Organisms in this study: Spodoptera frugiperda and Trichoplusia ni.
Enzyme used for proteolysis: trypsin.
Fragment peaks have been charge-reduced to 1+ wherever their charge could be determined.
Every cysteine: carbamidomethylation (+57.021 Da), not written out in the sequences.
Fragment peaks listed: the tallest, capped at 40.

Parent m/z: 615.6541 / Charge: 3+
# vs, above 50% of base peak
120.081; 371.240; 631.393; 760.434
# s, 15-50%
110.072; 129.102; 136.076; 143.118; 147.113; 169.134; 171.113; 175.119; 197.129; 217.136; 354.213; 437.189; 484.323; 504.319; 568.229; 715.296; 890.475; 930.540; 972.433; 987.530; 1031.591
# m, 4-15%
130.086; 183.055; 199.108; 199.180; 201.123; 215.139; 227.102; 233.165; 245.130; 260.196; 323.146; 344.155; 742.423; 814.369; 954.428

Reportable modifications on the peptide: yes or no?
No.

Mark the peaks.
120.081 (imm. F), 631.393 (y5), 760.434 (y6), 371.240 (y3), 169.134 (int PV-28), 175.119 (y1), 715.296 (b6), 930.540 (y8), 354.213 (y3-17), 568.229 (b5), 484.323 (y4), 143.118 (int GL-28), 1031.591 (y9), 437.189 (b4), 110.072 (imm. H), 972.433 (b9), 197.129 (int PV), 171.113 (int GL), 814.369 (b7), 742.423 (y6-18), 323.146 (b3), 954.428 (b9-18), 201.123 (int VT)

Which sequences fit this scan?
NAHNMFVTGLEFLPVR
ID confidence: 99%

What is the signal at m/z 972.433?
The peak at m/z 972.433 is assigned to b9, which represents the first 9 residues (NAHNMFVTG), charge 1+.

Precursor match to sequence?
The theoretical value, m/z 615.6541, yields a relative error of +0.1 ppm.